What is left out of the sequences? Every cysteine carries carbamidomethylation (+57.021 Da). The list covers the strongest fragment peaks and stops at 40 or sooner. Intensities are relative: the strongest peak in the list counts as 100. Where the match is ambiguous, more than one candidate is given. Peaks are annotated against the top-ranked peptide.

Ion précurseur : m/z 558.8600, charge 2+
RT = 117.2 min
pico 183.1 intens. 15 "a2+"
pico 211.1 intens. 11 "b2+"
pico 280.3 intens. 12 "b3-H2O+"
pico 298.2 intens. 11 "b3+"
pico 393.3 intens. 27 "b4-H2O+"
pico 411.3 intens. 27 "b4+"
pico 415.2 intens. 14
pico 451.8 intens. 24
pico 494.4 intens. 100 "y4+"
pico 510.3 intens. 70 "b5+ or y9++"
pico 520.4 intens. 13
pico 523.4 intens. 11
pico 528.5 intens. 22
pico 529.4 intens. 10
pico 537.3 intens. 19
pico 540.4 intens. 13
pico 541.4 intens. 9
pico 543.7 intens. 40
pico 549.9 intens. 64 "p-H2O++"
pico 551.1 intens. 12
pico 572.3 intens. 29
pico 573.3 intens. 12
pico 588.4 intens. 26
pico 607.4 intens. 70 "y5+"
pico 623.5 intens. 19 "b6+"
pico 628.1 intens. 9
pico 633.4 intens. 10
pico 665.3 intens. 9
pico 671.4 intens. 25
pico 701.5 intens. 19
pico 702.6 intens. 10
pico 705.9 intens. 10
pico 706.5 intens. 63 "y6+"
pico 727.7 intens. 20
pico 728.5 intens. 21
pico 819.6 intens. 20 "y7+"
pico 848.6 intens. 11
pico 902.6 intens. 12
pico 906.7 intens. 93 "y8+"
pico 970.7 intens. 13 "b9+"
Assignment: (+26.02)-ALSLVLPHLK
Match confidence: 50%
Precursor neutral mass: 1115.705 Da

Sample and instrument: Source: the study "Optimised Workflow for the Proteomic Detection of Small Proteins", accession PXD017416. The biological material was derived from Bacillus subtilis subsp. subtilis str. 168. Sample details: strain: 168 trp+; material: cells; extract: trypsin digest; method: LTQ Orbitrap Elite, CID. The protein sample was treated with trypsin for digestion. MS/MS fragmentation: CID. MS2 resolution: low (0.5 m/z tolerance).